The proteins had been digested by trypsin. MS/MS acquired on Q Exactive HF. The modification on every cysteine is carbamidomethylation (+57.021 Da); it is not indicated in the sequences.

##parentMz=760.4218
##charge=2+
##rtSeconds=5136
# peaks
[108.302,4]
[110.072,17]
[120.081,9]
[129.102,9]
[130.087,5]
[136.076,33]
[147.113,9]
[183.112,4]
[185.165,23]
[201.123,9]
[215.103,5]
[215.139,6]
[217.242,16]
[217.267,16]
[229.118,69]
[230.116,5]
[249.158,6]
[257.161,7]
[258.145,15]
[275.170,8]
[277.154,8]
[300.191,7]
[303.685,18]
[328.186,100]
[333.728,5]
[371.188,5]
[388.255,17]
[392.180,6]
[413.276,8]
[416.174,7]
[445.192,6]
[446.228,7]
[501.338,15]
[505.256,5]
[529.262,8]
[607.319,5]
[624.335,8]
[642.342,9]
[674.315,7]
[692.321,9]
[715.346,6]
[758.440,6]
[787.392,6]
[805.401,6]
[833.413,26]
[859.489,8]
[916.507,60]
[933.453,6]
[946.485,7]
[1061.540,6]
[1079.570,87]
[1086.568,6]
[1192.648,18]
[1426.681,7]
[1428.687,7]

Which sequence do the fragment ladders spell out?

At charge 2+, a precursor m/z of 760.4218 gives a neutral mass of 1518.829 Da.

y series, C-terminal end first, starting from the mass of water plus a proton (19.018):
y1 147.113: +128.095 = K
y2 275.170: +128.057 = Q
y3 388.255: +113.085 = L/I
y4 501.338: +113.083 = L/I
y6 758.440: +257.102 = maybe A + W, or C(+57.02) + P, or E + Q; order not shown
y7 859.489: +101.049 = T
y8 916.507: +57.018 = G
y9 1079.570: +163.063 = Y
y10 1192.648: +113.078 = L/I
Gap between the last y ion and the whole peptide (MH+): 327.19 = an unread stretch

b series read N-terminus first; origin at a proton (1.007):
b2 229.118: +228.111 = maybe D + L/I, or E + V, or M + P; order not shown
b3 328.186: +99.068 = V

Together the steps give {228.111}VLYGT{257.102}LLQK, with each open stretch written as its mass. L = Leu or Ile.

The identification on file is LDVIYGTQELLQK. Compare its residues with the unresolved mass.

228.111 = LD (calculated 228.111)
257.102 = QE (calculated 257.101)
Whole peptide: calculated 1518.829 Da, measured 1518.829.

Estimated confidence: 0.99
Explained peaks:
129.102  y1-H2O
130.087  y1-NH3
136.076  Y immonium
147.113  y1
201.123  a2
215.103  int(DV)
229.118  b2
249.158  int(IY-CO)
257.161  y2-H2O
258.145  y2-NH3
275.170  y2
277.154  int(IY)
300.191  a3
328.186  b3
388.255  y3
416.174  int(GTQE)
501.338  y4
758.440  y6
859.489  y7
916.507  y8
1079.570  y9
1192.648  y10